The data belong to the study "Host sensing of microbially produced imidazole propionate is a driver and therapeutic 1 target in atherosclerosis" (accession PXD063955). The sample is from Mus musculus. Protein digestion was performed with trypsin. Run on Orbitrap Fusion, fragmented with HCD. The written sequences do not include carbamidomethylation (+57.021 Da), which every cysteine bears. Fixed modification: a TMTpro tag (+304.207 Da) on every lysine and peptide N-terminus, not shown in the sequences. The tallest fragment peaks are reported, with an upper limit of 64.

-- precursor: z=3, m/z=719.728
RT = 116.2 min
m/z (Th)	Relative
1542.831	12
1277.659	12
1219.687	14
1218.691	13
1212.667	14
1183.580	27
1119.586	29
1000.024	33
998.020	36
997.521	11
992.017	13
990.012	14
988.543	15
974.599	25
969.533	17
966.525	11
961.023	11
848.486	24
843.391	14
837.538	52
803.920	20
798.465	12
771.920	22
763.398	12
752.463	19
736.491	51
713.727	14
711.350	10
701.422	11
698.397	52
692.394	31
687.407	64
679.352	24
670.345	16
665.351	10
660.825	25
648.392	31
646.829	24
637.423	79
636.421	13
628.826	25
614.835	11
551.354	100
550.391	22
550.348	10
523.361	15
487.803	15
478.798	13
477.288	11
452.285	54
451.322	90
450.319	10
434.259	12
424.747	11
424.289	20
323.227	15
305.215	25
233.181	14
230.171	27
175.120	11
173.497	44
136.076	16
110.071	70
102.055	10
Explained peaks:
451.32	y1+
550.39	y2+
637.42	y3+
736.49	y4+
837.54	y5+
974.60	y6+
487.80	y6++
803.92	y12++
452.29	b1+
551.35	b2+
848.49	b5+
1183.58	b8+
660.83	b9++
711.35	b10++
478.80	y6-H2O++
1542.83	y12-CH4SO+
771.92	y12-CH4SO++
988.54	b7-CH4SO+
1119.59	b8-CH4SO+
424.29	a1+
523.36	a2+
698.40	precursor-CH4SO+++
713.73	precursor-H2O+++
102.06	Imm-E
110.07	Imm-H
305.22	intact tag
Rank 1: FVPAEM[+15.9949]GMHTVSVK - 0.55; else FVPAEMGM[+15.9949]HTVSVK - 0.45
The peaks do not settle the modification site.
Organism: Mus musculus
Measured neutral mass: 2156.162 Da